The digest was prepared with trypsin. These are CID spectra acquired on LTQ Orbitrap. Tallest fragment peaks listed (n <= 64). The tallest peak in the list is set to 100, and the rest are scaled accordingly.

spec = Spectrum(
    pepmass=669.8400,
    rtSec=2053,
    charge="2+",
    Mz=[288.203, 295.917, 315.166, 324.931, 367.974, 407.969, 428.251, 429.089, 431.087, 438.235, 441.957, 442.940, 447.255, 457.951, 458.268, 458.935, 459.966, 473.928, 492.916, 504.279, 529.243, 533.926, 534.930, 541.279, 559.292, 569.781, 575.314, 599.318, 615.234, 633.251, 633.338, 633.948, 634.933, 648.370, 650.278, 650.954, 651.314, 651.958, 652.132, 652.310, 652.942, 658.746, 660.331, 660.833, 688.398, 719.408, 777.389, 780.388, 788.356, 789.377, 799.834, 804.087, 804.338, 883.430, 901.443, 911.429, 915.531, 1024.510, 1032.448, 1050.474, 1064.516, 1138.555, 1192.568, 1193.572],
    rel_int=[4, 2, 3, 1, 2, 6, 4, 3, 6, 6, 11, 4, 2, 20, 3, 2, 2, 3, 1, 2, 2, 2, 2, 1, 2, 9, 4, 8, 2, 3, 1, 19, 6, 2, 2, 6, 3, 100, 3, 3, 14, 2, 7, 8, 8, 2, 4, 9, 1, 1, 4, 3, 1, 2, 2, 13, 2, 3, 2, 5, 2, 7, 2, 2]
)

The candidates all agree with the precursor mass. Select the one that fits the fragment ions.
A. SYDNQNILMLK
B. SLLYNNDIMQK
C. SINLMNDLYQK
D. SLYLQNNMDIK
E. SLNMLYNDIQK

C.

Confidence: 0.99
Fragment assignments:
315.166  b3
428.251  b4
438.235  y3
541.279  b5-H2O
559.292  b5
569.781  y9++
660.833  p-H2O++
780.388  y6
788.356  b7
883.430  b8-H2O
901.443  b8
911.429  y7
1024.510  y8
1064.516  b9
1138.555  y9
1192.568  b10
1193.572  b10 isotope